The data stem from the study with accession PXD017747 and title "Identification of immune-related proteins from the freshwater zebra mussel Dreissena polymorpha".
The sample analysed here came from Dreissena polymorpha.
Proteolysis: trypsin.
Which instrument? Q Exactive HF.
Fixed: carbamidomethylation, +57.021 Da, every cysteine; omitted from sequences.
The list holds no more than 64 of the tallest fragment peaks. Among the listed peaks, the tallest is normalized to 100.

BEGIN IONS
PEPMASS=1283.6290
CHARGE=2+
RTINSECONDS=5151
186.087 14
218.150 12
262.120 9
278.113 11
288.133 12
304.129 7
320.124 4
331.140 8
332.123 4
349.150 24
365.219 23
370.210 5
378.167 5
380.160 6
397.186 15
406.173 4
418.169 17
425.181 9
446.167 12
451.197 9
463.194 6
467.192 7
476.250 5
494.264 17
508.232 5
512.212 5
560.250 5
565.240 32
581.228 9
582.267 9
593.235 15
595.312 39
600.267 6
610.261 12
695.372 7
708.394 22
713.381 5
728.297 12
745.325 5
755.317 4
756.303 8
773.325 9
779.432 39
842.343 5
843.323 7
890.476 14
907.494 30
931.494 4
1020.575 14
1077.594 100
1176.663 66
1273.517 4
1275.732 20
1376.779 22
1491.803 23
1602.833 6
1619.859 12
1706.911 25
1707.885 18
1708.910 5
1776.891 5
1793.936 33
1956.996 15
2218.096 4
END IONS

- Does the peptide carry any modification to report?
  No.

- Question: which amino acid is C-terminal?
  Residue: lysine (K).

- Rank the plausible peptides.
  NAYGGFYSSQDTVVGLQALTEFAK, 99%

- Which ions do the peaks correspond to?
  186.087 -> b2; 218.150 -> y2; 262.120 -> internal GGF; 278.113 -> internal YGG; 331.140 -> b3-H2O; 332.123 -> b3-NH3; 349.150 -> b3; 365.219 -> y3; 370.210 -> internal GLQA; 378.167 -> internal TEF; 406.173 -> b4; 425.181 -> internal YGGF; 446.167 -> b5-NH3; 463.194 -> b5; 476.250 -> y4-H2O; 494.264 -> y4; 582.267 -> a6; 593.235 -> b6-NH3; 595.312 -> y5; 610.261 -> b6; 708.394 -> y6; 755.317 -> b7-H2O; 756.303 -> b7-NH3; 773.325 -> b7; 779.432 -> y7; 842.343 -> b8-H2O; 843.323 -> b8-NH3; 907.494 -> y8; 1020.575 -> y9; 1077.594 -> y10; 1176.663 -> y11; 1273.517 -> b12-H2O; 1275.732 -> y12; 1376.779 -> y13; 1491.803 -> y14; 1602.833 -> y15-NH3; 1619.859 -> y15; 1706.911 -> y16; 1776.891 -> y17-NH3; 1793.936 -> y17; 1956.996 -> y18; 2218.096 -> y21